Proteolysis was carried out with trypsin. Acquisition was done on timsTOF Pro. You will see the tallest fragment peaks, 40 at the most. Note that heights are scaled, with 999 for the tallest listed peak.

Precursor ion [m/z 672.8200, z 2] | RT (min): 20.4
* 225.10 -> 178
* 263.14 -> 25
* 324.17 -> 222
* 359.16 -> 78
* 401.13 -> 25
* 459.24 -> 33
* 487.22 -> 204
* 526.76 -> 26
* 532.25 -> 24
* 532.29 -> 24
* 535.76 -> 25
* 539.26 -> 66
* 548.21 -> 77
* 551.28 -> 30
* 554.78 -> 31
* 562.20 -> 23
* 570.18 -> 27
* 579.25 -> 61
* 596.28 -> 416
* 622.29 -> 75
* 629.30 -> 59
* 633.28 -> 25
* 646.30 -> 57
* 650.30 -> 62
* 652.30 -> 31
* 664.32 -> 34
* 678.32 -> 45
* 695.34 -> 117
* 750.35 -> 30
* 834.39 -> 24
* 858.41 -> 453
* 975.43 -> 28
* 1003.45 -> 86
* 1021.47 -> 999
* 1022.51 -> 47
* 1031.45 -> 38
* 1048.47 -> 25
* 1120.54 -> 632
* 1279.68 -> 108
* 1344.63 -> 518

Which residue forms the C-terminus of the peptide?
It is arginine (R).

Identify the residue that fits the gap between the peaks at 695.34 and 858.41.
The distance between the peaks is 163.07, which fits the residue mass of tyrosine (Y), 163.06.

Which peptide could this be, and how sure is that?
SHVYYVGYSNR
ID confidence: 0.99
Other contenders: none in contention

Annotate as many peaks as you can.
{"225.10": "b2", "263.14": "VY internal", "324.17": "b3", "359.16": "y3-NH3", "487.22": "b4", "539.26": "y4", "579.25": "y5-NH3", "596.28": "y5", "622.29": "a5", "629.30": "y10 2+", "650.30": "b5", "664.32": "precursor-NH3 2+", "678.32": "y6-NH3", "695.34": "y6", "858.41": "y7", "1003.45": "y8-H2O", "1021.47": "y8", "1120.54": "y9", "1344.63": "precursor"}

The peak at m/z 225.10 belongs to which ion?
m/z 225.10 represents b2, namely the first 2 residues (SH), charge 1+.

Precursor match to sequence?
A theoretical m/z of 672.8202 puts the error at -0.3 ppm.

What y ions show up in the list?
y4, y5, y6, y7, y8, y9 and y10.

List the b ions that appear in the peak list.
b2, b3, b4 and b5.